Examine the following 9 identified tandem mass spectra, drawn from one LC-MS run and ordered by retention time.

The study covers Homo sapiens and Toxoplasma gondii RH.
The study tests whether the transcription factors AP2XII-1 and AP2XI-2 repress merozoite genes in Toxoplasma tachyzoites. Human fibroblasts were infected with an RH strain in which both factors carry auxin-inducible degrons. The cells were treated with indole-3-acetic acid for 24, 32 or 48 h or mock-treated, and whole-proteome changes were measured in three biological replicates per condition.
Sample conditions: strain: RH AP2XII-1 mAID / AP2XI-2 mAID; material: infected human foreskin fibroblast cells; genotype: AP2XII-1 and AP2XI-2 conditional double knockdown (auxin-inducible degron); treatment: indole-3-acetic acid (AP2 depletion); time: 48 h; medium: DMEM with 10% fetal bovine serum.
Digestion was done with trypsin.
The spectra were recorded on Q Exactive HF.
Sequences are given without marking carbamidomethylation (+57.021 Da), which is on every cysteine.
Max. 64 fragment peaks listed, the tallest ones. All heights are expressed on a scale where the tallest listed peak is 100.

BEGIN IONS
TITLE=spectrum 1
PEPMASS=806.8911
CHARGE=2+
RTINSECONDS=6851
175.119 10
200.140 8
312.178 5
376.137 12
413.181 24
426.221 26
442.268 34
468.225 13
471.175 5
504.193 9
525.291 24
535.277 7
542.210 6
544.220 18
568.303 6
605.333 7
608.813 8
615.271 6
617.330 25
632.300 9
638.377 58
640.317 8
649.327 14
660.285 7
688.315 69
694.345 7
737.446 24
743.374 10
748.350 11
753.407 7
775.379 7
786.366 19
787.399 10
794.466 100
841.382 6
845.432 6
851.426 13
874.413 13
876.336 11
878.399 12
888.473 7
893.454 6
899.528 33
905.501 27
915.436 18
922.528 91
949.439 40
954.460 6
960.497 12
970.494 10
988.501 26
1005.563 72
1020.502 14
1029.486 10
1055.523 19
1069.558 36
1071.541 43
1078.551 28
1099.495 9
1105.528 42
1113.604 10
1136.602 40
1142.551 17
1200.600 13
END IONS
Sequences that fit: {"[-17.0265]-QGFPMM[+15.9949]QGVLVNHR": "very strong"}
Mods: cyclisation to pyroglutamate on the N-terminus and oxidation on M6; Elemental formula: C70H109N21O19S2; Share of listed intensity explained: 50%; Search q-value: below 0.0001
Labelled peaks:
mz,ion
175.119,y1+
312.178,y2+
426.221,y3+
525.291,y4+
638.377,y5+
737.446,y6+
794.466,y7+
922.528,y8+
1069.558,y9+
535.277,y9++
1200.600,y10+
649.327,y11++
413.181,b4+
544.220,b5+
876.336,b8+
905.501,y8-NH3+
1005.563,y9-CH4SO+
1136.602,y10-CH4SO+
617.330,y11-CH4SO++
376.137,int PMM[+15.9949]
504.193,int PMM[+15.9949]Q
660.285,int PMM[+15.9949]QGV

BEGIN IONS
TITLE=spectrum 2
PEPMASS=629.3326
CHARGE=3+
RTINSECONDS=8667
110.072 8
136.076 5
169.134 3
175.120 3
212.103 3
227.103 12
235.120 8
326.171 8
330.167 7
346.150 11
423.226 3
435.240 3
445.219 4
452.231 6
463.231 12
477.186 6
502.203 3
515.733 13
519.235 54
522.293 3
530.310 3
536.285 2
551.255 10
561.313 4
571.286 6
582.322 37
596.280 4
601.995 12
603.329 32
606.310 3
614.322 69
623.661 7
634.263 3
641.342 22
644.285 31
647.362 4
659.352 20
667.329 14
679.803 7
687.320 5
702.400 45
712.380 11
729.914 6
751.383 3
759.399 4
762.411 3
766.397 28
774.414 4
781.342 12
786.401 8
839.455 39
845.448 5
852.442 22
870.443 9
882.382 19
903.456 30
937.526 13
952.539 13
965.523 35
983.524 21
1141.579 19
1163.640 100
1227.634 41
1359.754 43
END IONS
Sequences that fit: {"HPEVPVPNLHVMM[+15.9949]TLR": "strong", "HPEVPVPNLHVM[+15.9949]MTLR": "very weak"}
Mods: oxidation on M13; Elemental formula: C83H136N24O22S2; Share of listed intensity explained: 71%; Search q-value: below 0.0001
Labelled peaks (best match):
mz,ion
175.120,y1+
536.285,y4+
667.329,y5+
766.397,y6+
903.456,y7+
452.231,y7++
1227.634,y10+
614.322,y10++
712.380,y12++
235.120,b2+
463.231,b4+
659.352,b6+
870.443,b8+
983.524,b9+
603.329,y5-CH4SO+
702.400,y6-CH4SO+
839.455,y7-CH4SO+
952.539,y8-CH4SO+
1163.640,y10-CH4SO+
582.322,y10-CH4SO++
1359.754,y12-CH4SO+
346.150,b3-H2O+
445.219,b4-H2O+
641.342,b6-H2O+
852.442,b8-H2O+
965.523,b9-H2O+
623.661,p-NH3+++
326.171,int PEV
423.226,int PEVP
522.293,int PEVPV
561.313,int PNLHV
110.072,immonium H

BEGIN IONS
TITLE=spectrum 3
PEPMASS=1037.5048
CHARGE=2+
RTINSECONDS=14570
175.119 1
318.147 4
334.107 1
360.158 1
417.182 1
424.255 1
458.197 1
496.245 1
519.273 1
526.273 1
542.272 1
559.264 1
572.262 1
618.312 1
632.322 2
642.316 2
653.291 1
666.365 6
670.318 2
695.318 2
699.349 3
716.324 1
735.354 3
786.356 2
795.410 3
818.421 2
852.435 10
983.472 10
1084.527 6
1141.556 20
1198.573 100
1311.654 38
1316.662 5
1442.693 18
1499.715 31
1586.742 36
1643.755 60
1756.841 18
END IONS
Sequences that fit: {"VAM[+15.9949]IGSGMIGGTMGYLCALR": "very strong"}
Mods: oxidation on M3; Elemental formula: C87H148N24O26S4; Share of listed intensity explained: 90%; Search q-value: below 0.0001
Labelled peaks:
mz,ion
175.119,y1+
519.273,y4+
795.410,y6+
852.435,y7+
983.472,y8+
1084.527,y9+
1141.556,y10+
1198.573,y11+
1311.654,y12+
1442.693,y13+
1499.715,y14+
1586.742,y15+
1643.755,y16+
1756.841,y17+
318.147,b3+
424.255,b5-CH4SO+
699.349,b8-CH4SO+

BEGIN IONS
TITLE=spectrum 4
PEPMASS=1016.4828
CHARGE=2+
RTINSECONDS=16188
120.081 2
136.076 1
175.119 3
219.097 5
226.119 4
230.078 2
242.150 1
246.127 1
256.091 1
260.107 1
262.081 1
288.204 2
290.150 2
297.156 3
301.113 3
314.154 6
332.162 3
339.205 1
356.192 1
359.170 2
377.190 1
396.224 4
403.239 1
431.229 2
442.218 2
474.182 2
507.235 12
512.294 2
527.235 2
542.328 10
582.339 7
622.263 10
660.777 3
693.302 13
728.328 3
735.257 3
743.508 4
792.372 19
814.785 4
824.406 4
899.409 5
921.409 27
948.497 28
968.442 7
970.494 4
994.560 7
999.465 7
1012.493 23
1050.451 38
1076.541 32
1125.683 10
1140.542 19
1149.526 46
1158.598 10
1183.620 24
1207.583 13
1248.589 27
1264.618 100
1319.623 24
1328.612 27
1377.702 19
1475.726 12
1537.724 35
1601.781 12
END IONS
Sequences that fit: {"MSIVCIGMGAPM[+15.9949]ADFFIR": "strong"}
Mods: oxidation on M12; Elemental formula: C89H142N22O24S4; Share of listed intensity explained: 42%; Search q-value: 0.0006
Labelled peaks:
mz,ion
175.119,y1+
288.204,y2+
582.339,y4+
1012.493,y8+
1140.542,y10+
1328.612,y12+
332.162,b3+
431.229,b4+
948.497,y8-CH4SO+
1264.618,y12-CH4SO+
1377.702,y13-CH4SO+
1537.724,y14-CH4SO+
792.372,y14-H2O++
314.154,b3-H2O+
403.239,a4+
120.081,immonium F

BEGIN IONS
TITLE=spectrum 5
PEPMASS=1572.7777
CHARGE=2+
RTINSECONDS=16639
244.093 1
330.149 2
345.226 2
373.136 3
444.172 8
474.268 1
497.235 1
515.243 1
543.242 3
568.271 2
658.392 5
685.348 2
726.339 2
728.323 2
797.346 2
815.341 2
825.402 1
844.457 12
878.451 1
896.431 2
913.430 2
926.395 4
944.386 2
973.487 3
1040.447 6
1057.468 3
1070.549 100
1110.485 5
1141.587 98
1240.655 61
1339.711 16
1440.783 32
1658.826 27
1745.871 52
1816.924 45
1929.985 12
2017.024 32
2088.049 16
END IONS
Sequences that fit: {"NEEAVGQSELASLASSMTVVAPEGEALEVAR": "very strong"}
Mods: none; Elemental formula: C131H218N36O51S; Share of listed intensity explained: 98%; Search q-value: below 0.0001
Labelled peaks:
mz,ion
345.226,y3+
474.268,y4+
658.392,y6+
844.457,y8+
973.487,y9+
1070.549,y10+
1141.587,y11+
1240.655,y12+
1339.711,y13+
1440.783,y14+
1658.826,y16+
1745.871,y17+
1816.924,y18+
1929.985,y19+
2017.024,y20+
2088.049,y21+
244.093,b2+
373.136,b3+
444.172,b4+
543.242,b5+
728.323,b7+
815.341,b8+
944.386,b9+
1057.468,b10+
797.346,b8-H2O+
926.395,b9-H2O+
1040.447,b10-NH3+
1110.485,b11-H2O+
515.243,a5+

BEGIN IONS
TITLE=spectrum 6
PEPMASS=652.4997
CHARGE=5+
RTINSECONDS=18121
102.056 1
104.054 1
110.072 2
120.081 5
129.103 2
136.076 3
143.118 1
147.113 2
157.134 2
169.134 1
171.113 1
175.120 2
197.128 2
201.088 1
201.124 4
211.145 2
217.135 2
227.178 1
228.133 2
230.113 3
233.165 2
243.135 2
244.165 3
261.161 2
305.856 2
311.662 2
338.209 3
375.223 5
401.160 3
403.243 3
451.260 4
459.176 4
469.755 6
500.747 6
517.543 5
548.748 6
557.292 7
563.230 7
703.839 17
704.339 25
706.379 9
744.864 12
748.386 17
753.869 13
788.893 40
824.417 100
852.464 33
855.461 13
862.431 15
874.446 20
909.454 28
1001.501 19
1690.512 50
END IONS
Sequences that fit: {"TQMAMMEMGTEAEAVAAVMYLHNHELHGR": "strong"}
Mods: none; Elemental formula: C136H216N40O43S5; Share of listed intensity explained: 53%; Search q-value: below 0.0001
Labelled peaks:
mz,ion
175.120,y1+
748.386,y6+
862.431,y7+
703.839,y11++
788.893,y13++
824.417,y14++
909.454,y16++
230.113,b2+
563.230,b5+
744.864,y12-NH3++
143.118,int AV-CO
171.113,int AV
201.088,int EA
243.135,int EL
102.056,immonium E
104.054,immonium M
110.072,immonium H
136.076,immonium Y
704.339,y11++ isotope

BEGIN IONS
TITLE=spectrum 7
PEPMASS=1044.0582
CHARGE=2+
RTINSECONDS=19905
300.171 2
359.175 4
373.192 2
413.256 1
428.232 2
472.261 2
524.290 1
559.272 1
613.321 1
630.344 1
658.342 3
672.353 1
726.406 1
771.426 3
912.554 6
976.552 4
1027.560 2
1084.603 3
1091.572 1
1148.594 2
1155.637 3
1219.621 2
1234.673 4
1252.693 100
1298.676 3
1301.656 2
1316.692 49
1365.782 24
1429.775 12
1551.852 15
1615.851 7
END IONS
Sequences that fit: {"VMQLWLPAGDTLLEM[+15.9949]VVR": "strong"}
Mods: oxidation on M15; Elemental formula: C94H155N23O26S2; Share of listed intensity explained: 95%; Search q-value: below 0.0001
Labelled peaks:
mz,ion
976.552,y8+
1091.572,y9+
1148.594,y10+
1219.621,y11+
1316.692,y12+
1429.775,y13+
1615.851,y14+
359.175,b3+
472.261,b4+
658.342,b5+
771.426,b6+
912.554,y8-CH4SO+
1084.603,y10-CH4SO+
1155.637,y11-CH4SO+
1252.693,y12-CH4SO+
1298.676,y12-H2O+
1365.782,y13-CH4SO+
1551.852,y14-CH4SO+
630.344,a5+
373.192,int MQL
413.256,int LWL
428.232,int QLW
559.272,int MQLW

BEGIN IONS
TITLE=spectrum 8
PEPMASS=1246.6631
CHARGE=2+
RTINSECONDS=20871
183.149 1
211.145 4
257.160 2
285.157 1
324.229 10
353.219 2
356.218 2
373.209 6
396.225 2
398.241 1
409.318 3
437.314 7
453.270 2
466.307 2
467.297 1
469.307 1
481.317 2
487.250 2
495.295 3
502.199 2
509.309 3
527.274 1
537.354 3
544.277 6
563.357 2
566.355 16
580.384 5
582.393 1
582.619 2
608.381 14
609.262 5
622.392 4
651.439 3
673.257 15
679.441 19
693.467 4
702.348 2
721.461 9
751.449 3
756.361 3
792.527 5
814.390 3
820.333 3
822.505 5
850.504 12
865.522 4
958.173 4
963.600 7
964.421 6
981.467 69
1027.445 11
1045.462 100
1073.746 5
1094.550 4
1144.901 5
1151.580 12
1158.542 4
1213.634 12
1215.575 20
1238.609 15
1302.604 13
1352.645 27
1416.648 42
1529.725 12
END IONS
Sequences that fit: {"AGGVPLLIELINSGLPQM[+15.9949]EGNPEK": "very strong"}
Mods: oxidation on M18; Elemental formula: C109H182N28O36S; Share of listed intensity explained: 81%; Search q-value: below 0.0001
Labelled peaks:
mz,ion
373.209,y3+
487.250,y4+
544.277,y5+
1045.462,y9+
1158.542,y10+
1215.575,y11+
1302.604,y12+
1416.648,y13+
1529.725,y14+
285.157,b4+
495.295,b6+
608.381,b7+
721.461,b8+
850.504,b9+
963.600,b10+
981.467,y9-CH4SO+
1027.445,y9-H2O+
1094.550,y10-CH4SO+
1151.580,y11-CH4SO+
1238.609,y12-CH4SO+
1352.645,y13-CH4SO+
756.361,y14-H2O++
257.160,a4+
467.297,a6+
580.384,a7+
693.467,a8+
183.149,int PL-CO
211.145,int PL
324.229,int PLL
356.218,int LIE
396.225,int GLPQ
437.314,int PLLI
469.307,int LLIE
502.199,int PQM[+15.9949]E
566.355,int PLLIE
679.441,int PLLIEL

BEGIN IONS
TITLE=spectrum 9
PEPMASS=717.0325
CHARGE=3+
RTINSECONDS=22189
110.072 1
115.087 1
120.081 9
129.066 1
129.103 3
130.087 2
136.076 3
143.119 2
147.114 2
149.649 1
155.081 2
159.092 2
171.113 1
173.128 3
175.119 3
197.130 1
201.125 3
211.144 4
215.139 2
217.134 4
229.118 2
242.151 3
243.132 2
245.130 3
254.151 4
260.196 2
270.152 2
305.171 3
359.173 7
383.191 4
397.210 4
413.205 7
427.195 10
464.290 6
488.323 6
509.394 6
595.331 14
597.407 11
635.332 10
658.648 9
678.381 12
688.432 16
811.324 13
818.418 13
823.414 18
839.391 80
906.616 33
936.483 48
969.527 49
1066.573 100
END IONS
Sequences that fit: {"SPAGNPLSDPFPFNLMFGLK": "strong"}
Mods: none; Elemental formula: C101H149N23O27S; Share of listed intensity explained: 57%; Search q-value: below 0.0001
Labelled peaks:
mz,ion
147.114,y1+
260.196,y2+
464.290,y4+
595.331,y5+
969.527,y8+
1066.573,y9+
427.195,b5+
839.391,b9+
129.103,y1-H2O+
130.087,y1-NH3+
129.066,int AG
143.119,int GL-CO
171.113,int GL
173.128,int LS-CO
201.125,int LS
211.144,int PL
217.134,int PF-CO
245.130,int PF
359.173,int PFN
413.205,int PLSD
120.081,immonium F